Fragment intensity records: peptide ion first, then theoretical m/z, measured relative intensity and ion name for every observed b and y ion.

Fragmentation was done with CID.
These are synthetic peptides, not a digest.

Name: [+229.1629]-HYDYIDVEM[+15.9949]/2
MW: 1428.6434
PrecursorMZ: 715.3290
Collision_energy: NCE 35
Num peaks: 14
295.096 190 y2
394.164 95 y3
509.191 190 y4
518.750 666 b6 2+
568.285 285 b7 2+
622.275 95 y5
632.806 999 b8 2+
645.319 143 b3
785.339 48 y6
808.383 95 b4
921.467 666 b5
1036.494 428 b6
1135.562 951 b7
1264.605 428 b8

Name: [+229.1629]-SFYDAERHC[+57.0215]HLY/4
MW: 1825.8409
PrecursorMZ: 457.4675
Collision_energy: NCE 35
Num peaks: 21
182.081 40 y1
295.165 20 y2
295.810 40 y6 3+
317.202 50 b1
338.824 10 y7 3+
362.503 100 y8 3+
400.845 140 y9 3+
412.538 40 b8 3+
443.211 50 y6 2+
464.271 390 b2
507.732 70 y7 2+
511.568 120 b10 3+
543.251 220 y8 2+
549.775 210 b7 2+
592.255 80 y4
600.764 999 y9 2+
618.304 20 b8 2+
627.334 70 b3
682.296 90 y10 2+
742.361 50 b4
766.849 20 b10 2+

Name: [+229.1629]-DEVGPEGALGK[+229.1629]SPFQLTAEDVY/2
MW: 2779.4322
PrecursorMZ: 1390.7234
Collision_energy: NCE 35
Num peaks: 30
474.240 50 b2
573.308 60 b3
630.330 50 b4
727.382 10 b5
756.427 30 b11 2+
799.943 20 b12 2+
856.425 90 b6
913.446 40 b7
922.004 30 b14 2+
984.484 100 b8
986.033 220 b15 2+
1042.575 140 b16 2+
1085.515 10 y9
1093.099 110 b17 2+
1097.568 100 b9
1128.617 100 b18 2+
1154.589 30 b10
1182.568 10 y10
1193.139 210 b19 2+
1250.652 999 b20 2+
1269.600 10 y11
1300.186 340 b21 2+
1511.847 120 b11
1598.879 70 b12
1626.858 20 y12
1683.879 70 y13
1796.963 30 y14
1843.000 20 b14
1925.022 50 y16
1971.059 20 b15

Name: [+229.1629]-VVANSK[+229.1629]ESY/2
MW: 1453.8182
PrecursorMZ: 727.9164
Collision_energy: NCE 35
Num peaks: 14
329.239 519 b1
428.307 370 b2
499.344 200 b3
514.267 10 y7 2+
529.342 270 b6 2+
593.863 999 b7 2+
613.387 160 b4
637.379 539 b8 2+
700.419 130 b5
755.414 90 y4
842.446 160 y5
956.489 350 y6
1027.526 619 y7
1126.594 829 y8

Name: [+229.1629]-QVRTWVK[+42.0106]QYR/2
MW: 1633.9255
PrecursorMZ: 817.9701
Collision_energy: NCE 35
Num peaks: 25
338.182 90 y2
358.229 220 b1
457.297 150 b2
461.251 20 y6 2+
466.241 100 y3
500.301 40 b6 2+
511.775 30 y7 2+
585.353 200 b7 2+
589.825 20 y8 2+
613.398 250 b3
636.346 270 y4
639.359 200 y9 2+
649.383 779 b8 2+
714.446 120 b4
730.914 999 b9 2+
735.415 140 y5
900.525 110 b5
921.494 330 y6
999.594 320 b6
1022.542 529 y7
1169.699 310 b7
1178.643 50 y8
1277.711 90 y9
1297.758 190 b8
1460.821 569 b9

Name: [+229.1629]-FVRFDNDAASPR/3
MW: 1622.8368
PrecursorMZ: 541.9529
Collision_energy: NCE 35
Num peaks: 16
175.119 86 y1
272.172 999 y2
316.708 14 b3 2+
359.204 71 y3
447.755 357 b5 2+
476.307 14 b2
496.725 14 y9 2+
501.278 71 y5
504.777 100 b6 2+
562.290 71 b7 2+
574.776 14 y10 2+
616.305 57 y6
632.408 86 b3
676.843 100 b10 2+
725.370 43 b11 2+
730.348 100 y7

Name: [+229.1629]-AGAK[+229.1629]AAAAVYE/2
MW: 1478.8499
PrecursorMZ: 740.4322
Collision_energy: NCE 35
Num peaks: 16
301.207 20 b1
311.124 20 y2
429.266 60 b3
464.803 160 b6 2+
500.321 340 b7 2+
535.840 919 b8 2+
585.374 999 b9 2+
666.906 450 b10 2+
786.524 20 b4
857.561 20 b5
928.598 40 b6
999.635 30 b7
1051.599 10 y8
1070.672 50 b8
1169.741 50 b9
1179.657 30 y10

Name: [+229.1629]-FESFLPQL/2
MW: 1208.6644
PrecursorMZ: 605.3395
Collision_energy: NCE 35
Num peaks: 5
357.213 639 y3
470.297 40 y4
740.382 40 b4
853.466 999 b5
1078.577 10 b7